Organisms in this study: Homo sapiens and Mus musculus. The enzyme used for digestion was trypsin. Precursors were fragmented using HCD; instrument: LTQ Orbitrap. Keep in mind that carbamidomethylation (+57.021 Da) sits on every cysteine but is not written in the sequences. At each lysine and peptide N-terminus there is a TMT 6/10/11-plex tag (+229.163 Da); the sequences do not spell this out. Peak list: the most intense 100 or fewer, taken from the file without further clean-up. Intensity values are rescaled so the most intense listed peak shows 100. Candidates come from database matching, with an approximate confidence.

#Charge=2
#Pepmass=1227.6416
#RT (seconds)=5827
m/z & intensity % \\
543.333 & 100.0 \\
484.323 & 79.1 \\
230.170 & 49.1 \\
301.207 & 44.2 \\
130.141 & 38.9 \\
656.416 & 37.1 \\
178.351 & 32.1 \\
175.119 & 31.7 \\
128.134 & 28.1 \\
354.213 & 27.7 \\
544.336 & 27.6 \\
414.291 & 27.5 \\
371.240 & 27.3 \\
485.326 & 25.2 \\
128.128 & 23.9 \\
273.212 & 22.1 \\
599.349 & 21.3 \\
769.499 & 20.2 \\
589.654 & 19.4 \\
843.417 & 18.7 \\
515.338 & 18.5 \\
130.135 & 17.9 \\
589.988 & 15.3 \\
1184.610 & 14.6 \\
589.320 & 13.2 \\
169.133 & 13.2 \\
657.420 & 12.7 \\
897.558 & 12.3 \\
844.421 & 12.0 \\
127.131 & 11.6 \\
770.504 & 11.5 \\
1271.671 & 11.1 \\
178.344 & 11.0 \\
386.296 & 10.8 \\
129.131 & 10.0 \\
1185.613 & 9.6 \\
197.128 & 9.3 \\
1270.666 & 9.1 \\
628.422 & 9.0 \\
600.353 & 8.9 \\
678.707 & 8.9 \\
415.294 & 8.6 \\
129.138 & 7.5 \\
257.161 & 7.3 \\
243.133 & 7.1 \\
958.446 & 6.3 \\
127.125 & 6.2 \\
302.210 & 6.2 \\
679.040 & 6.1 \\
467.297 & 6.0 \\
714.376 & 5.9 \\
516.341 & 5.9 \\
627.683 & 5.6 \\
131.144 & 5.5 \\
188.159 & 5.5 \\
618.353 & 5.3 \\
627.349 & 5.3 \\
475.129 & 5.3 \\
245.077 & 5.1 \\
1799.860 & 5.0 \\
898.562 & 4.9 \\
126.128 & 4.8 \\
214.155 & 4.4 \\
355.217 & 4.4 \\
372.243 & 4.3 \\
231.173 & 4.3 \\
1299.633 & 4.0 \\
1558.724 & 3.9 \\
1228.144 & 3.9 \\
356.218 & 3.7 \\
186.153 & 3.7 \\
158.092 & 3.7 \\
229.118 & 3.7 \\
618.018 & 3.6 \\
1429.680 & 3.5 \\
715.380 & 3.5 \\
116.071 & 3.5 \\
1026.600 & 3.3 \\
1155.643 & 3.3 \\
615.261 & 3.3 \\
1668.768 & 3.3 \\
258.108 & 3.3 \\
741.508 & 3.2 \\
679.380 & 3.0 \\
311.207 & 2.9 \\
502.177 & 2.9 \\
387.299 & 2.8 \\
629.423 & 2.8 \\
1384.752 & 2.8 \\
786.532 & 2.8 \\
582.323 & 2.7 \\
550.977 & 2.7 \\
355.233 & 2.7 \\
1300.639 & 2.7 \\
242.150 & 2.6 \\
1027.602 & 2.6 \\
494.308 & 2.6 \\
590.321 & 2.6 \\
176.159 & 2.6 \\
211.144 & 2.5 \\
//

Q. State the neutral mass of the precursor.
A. 2453.269 Da, the result of (m/z minus 1.00728) times 2.

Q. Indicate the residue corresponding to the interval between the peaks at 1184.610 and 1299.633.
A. The distance between the peaks is 115.023, which fits the residue mass of aspartate (D), 115.027.

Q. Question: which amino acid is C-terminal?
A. The residue is arginine (R).

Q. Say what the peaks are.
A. 175.119 y1+, 371.240 y3+, 484.323 y4+, 599.349 y5+, 714.376 y6+, 843.417 y7+, 958.446 y8+, 1184.610 y10+, 1299.633 y11+, 301.207 b1+, 414.291 b2+, 543.333 b3+, 656.416 b4+, 769.499 b5+, 897.558 b6+, 1026.600 b7+, 1155.643 b8+, 1270.666 b9+, 158.092 y1-NH3+, 257.161 y2-NH3+, 354.213 y3-NH3+, 467.297 y4-NH3+, 582.323 y5-NH3+, 1668.768 y14-NH3+, 273.212 a1+, 386.296 a2+, 515.338 a3+, 628.422 a4+, 741.508 a5+, 169.133 int PV-CO, 197.128 int PV, 211.144 int IP, 214.155 int LQ-CO, 229.118 int DL, 242.150 int LQ, 243.133 int LE, 245.077 int ED, 258.108 int QE, 355.233 int ILQ, 356.218 int LEI, 475.129 int DEDD, 502.177 int QEED, 230.170 whole tag, 126.128 tag reporter, 127.125 tag reporter, 127.131 tag reporter, 128.128 tag reporter, 128.134 tag reporter, 129.131 tag reporter, 129.138 tag reporter, 130.135 tag reporter, 130.141 tag reporter, 131.144 tag reporter, 231.173 whole tag M+1, 302.210 b1+ M+1, 355.217 y3-NH3+ M+1, 372.243 y3+ M+1, 387.299 a2+ M+1, 415.294 b2+ M+1, 485.326 y4+ M+1, 516.341 a3+ M+1, 544.336 b3+ M+1, 600.353 y5+ M+1, 629.423 a4+ M+1, 657.420 b4+ M+1, 715.380 y6+ M+1, 770.504 b5+ M+1, 844.421 y7+ M+1, 898.562 b6+ M+1, 1027.602 b7+ M+1, 1185.613 y10+ M+1, 1271.671 b9+ M+1, 1300.639 y11+ M+1

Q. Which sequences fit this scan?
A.
#1 ALEILQEEDLIDEDDIPVR 99%

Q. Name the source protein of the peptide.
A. Complement C4-A (C4A, P0C0L4, Homo sapiens), residues 757 to 775 (not unique: other genes encoding it, 1).

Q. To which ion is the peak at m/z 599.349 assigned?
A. Assignment for m/z 599.349: y5+, i.e. the last 5 residues (DIPVR), charge 1+.